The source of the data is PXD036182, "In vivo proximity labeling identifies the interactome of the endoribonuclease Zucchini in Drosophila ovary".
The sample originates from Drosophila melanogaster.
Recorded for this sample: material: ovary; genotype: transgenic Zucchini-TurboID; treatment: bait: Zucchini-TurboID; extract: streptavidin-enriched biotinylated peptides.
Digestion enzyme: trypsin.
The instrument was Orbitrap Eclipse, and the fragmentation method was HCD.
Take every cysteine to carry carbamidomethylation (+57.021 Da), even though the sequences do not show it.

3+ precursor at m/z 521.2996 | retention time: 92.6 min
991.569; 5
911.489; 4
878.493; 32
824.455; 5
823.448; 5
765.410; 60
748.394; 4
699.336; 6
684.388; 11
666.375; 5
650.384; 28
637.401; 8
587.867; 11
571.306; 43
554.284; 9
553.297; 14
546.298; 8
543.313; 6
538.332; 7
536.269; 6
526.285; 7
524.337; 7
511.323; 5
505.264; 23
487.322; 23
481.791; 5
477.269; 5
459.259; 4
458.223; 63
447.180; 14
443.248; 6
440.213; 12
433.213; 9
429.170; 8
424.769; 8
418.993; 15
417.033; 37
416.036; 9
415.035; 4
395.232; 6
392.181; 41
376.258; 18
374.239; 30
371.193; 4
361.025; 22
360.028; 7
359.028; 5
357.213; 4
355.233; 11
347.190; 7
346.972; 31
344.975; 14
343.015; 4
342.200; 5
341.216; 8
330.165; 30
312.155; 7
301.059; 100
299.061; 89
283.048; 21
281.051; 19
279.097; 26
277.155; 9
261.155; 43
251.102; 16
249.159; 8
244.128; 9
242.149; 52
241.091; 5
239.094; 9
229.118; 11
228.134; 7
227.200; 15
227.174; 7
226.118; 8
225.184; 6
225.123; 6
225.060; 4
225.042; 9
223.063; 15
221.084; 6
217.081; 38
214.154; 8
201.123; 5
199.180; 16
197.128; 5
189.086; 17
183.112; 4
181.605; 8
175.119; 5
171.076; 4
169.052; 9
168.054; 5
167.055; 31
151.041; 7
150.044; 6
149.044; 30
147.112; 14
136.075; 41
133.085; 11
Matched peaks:
  136.075 immonium Y
  147.112 y1
  189.086 a2
  217.081 b2
  244.128 y2-NH3
  261.155 y2
  312.155 b3-H2O
  330.165 b3
  341.216 int LLN
  342.200 int LID
  355.233 int IQI
  357.213 y3-NH3
  371.193 int EIQ
  374.239 y3
  392.181 int IDY
  440.213 b4-H2O
  458.223 b4
  487.322 y4
  505.264 int LIDY
  543.313 a5
  553.297 b5-H2O
  554.284 b5-NH3
  571.306 b5
  650.384 y5
  666.375 b6-H2O
  684.388 b6
  765.410 y6
  878.493 y7
Peptide: SEIQILIDYLLNK
Probability: 99%
Calculated mass: 1560.8763 Da
Precursor error: +0.4 ppm
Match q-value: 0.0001
Source protein: Aluminum tubes, isoform G (alt, Q960Y8)
Location: 318-330
Taxon: Drosophila melanogaster
Order not shown by the fragments: S1-E2